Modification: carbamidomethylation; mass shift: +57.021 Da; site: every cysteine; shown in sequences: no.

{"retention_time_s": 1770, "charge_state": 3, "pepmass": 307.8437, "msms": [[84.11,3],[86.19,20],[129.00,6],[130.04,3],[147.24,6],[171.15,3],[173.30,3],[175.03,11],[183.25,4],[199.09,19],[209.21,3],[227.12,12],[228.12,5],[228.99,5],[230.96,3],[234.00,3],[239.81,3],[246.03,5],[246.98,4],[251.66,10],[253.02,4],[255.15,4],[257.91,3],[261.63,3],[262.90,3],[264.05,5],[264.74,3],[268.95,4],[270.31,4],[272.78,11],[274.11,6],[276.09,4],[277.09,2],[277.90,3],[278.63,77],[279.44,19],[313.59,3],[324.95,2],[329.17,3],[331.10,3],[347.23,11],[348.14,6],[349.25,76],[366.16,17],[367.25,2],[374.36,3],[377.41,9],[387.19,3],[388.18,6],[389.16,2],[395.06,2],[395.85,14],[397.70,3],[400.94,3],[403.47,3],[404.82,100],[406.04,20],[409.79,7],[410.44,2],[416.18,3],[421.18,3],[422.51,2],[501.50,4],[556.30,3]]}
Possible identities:
  LDHPNVVK, 99%
PTMs: none | Formula: C41H68N12O12 | Error: +1.4 ppm | Species: Homo sapiens | Precursor neutral mass: 920.509 Da | Residues whose order the peaks leave open: P4-V6, V7-K8
Peaks accounted for: y2 = 246.03; y5++ = 278.63; y6++ = 347.23; b3 = 366.16; b3 M+1 = 367.25; y7-H2O++ = 395.85; y7++ = 404.82; y5 = 556.30

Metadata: The sample comes from Homo sapiens. Sample details: strain: 38HK (HPV38 E6/E7-transformed keratinocytes); material: nuclear protein extract; extract: tandem affinity purification (IgG then calmodulin). Enzyme: trypsin. Instrument used: LTQ Orbitrap Elite. Fragmentation used: CID. Fragment tolerance: 0.5 m/z.